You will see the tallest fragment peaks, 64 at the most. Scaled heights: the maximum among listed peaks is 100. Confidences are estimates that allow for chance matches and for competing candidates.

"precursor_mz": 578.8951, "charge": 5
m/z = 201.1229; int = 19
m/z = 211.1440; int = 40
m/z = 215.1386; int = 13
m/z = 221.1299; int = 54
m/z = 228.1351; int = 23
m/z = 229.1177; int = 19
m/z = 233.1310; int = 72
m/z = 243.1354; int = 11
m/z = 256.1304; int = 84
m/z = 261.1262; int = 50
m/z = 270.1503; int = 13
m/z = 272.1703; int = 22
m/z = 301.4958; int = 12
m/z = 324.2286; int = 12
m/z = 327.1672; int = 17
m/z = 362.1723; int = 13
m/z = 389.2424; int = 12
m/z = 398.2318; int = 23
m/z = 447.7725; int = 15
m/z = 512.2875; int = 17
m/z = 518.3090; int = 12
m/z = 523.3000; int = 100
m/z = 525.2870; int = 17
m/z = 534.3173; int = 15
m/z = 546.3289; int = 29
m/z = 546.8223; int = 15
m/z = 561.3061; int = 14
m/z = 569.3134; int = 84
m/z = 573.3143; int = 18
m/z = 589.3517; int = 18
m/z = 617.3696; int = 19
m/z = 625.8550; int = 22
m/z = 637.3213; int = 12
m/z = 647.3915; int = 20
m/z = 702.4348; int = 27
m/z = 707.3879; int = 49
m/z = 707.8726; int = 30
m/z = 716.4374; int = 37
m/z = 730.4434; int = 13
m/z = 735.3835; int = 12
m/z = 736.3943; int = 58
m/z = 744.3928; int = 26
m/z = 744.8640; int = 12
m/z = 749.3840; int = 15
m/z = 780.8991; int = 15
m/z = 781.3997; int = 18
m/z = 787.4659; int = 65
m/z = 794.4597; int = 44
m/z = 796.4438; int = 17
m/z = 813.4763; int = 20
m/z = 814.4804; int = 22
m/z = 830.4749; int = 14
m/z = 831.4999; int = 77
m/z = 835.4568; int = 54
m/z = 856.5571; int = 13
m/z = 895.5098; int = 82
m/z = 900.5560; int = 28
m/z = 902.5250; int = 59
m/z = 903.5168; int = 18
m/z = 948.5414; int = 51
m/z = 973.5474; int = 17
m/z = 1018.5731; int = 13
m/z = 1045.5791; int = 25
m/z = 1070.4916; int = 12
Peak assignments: y_5 525.2870 | y_8++ +AGK(me) 398.2318 | y_9++ +V 447.7725 | y_10++ +E 512.2875 | y_11++ +N 569.3134 | y_12++ +L 625.8550 | y_13++ +Y 707.3879 | y_14++ +M(ox) 780.8991 | b_10 1070.4916 | y_14++ isotope 781.3997
Putative peptide: DGTTHQTSLELFM(ox)YLNEVAGK(me)HGVGR, 35%
Precursor neutral mass: 2889.439 Da

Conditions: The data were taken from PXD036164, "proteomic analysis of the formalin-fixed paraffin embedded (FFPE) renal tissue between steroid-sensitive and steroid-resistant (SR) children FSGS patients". This sample is of Homo sapiens origin. Experimental condition: material: kidney biopsy, formalin-fixed paraffin-embedded; clinical group: focal segmental glomerulosclerosis (children). Enzyme used for proteolysis: trypsin. Instrument: Q Exactive HF; fragmentation: HCD.